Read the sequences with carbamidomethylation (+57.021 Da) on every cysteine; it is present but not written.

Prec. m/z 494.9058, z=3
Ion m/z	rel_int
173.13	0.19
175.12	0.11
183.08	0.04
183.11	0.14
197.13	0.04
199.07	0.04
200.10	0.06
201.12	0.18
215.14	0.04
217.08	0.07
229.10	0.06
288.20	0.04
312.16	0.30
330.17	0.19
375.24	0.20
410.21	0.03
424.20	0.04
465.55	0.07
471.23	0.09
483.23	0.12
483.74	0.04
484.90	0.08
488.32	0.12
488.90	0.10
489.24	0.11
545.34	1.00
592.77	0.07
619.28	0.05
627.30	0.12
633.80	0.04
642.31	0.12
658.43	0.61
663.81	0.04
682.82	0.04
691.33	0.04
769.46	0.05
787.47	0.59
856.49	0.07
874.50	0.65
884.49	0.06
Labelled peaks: -
Candidate sequences: none found
Precursor neutral mass: 1481.696 Da

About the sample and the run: This sample is of Moorella thermoacetica ATCC 39073 origin. Sample conditions: strain: ATCC 39073. The protease here was trypsin. The mass spectrometer used was Orbitrap Fusion Lumos, with HCD as the fragmentation method.